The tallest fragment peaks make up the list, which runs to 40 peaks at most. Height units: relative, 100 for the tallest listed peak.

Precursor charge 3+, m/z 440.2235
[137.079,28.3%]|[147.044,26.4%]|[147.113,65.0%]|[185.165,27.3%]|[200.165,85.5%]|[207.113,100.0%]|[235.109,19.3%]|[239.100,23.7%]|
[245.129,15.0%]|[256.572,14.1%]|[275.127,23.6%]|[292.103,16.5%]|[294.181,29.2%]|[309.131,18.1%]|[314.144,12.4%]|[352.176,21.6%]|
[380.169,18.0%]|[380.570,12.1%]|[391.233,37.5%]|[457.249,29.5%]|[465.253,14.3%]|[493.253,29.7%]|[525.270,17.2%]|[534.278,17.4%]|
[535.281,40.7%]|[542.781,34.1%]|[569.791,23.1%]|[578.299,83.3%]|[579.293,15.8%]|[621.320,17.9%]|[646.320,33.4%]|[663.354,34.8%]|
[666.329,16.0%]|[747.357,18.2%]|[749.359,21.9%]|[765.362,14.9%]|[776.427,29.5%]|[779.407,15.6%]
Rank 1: YAGNHLQGSPFK
Match probability: 0.99
Lower-ranked matches: -
Mass error: +1.6 ppm | Matched intensity: 58% | Bond coverage: 9 of 11 | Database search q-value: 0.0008 | Taxon: Hypsibius exemplaris | Observed mass: 1317.649 Da
Fragment matches:
[137.079,28.3%] <?>|[147.044,26.4%] <?>|[147.113,65.0%] <y1>|[185.165,27.3%] <?>|[200.165,85.5%] <?>|[207.113,100.0%] <a2>|[235.109,19.3%] <b2>|[239.100,23.7%] <?>|
[245.129,15.0%] <internal PF>|[256.572,14.1%] <?>|[275.127,23.6%] <?>|[292.103,16.5%] <?>|[294.181,29.2%] <y2>|[309.131,18.1%] <internal GNH>|[314.144,12.4%] <?>|[352.176,21.6%] <?>|
[380.169,18.0%] <internal AGNH>|[380.570,12.1%] <?>|[391.233,37.5%] <y3>|[457.249,29.5%] <y8++>|[465.253,14.3%] <?>|[493.253,29.7%] <internal NHLQ>|[525.270,17.2%] <?>|[534.278,17.4%] <?>|
[535.281,40.7%] <y5>|[542.781,34.1%] <y10++>|[569.791,23.1%] <y11-NH3++>|[578.299,83.3%] <y11++>|[579.293,15.8%] <?>|[621.320,17.9%] <?>|[646.320,33.4%] <y6-NH3>|[663.354,34.8%] <y6>|
[666.329,16.0%] <?>|[747.357,18.2%] <?>|[749.359,21.9%] <?>|[765.362,14.9%] <?>|[776.427,29.5%] <y7>|[779.407,15.6%] <?>

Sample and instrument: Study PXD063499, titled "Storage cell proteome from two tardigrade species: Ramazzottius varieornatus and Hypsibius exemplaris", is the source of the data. Organisms in this study: Ramazzottius varieornatus and Hypsibius exemplaris. Recorded for this sample: material: storage cells; treatment: starved 48 h. For digestion, trypsin was used. Instrument: Orbitrap Exploris 480; fragmentation: HCD.